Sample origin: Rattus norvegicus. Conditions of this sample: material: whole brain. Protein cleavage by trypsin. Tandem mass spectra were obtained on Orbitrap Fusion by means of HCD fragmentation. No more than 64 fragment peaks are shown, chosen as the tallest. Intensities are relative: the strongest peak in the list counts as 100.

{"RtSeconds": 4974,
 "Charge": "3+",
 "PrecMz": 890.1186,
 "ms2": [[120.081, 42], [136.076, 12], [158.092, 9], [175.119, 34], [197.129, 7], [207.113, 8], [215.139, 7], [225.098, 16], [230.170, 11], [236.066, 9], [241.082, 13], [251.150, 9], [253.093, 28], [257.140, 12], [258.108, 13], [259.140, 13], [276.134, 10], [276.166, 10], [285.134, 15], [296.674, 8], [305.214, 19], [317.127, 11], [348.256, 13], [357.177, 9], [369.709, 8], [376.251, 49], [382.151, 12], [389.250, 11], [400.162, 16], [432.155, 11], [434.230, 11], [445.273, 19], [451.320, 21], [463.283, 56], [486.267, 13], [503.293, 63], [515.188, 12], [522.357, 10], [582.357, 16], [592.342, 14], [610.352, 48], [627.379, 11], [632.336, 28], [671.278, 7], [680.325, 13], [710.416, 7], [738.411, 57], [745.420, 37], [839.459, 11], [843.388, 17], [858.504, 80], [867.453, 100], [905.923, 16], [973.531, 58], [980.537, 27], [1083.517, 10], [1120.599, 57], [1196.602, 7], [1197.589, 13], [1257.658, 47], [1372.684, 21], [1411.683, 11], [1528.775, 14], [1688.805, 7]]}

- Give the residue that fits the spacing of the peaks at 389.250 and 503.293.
  A residue mass of 114.043, that of asparagine (N), matches the observed gap of 114.043.

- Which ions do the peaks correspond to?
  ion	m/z
immonium F	120.081
y1-17	158.092
y1	175.119
internal LT-18	197.129
internal LT	215.139
internal DH-28	225.098
internal DH	253.093
internal HF-28	257.140
internal QE	258.108
y2-17	259.140
internal FQ	276.134
y2	276.166
internal HF	285.134
cleaved tag	305.214
internal C[Carbamidomethyl]GV	317.127
a1	348.256
internal IEN	357.177
b1	376.251
y3	389.250
internal DHF	400.162
internal C[Carbamidomethyl]GVD	432.155
b2-18	445.273
b2	463.283
y4-17	486.267
y4	503.293
internal DHFD	515.188
a3	582.357
b3-18	592.342
b3	610.352
y5	632.336
a4	710.416
b4	738.411
y6	745.420
a5	839.459
y7	858.504
b5	867.453
b13^2+	905.923
y8	973.531
b6	980.537
y9	1120.599
b8	1197.589
y10	1257.658
y11	1372.684
b10	1411.683
y13	1528.775
y14	1688.805

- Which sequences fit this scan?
  [TMTpro]-ASFQELC[Carbamidomethyl]GVDHFDIIENLTR
Chance of being right: 0.99

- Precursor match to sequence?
  With a calculated m/z of 890.1169, the error comes to +2.0 ppm.

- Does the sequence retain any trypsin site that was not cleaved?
  Missed cleavages: none.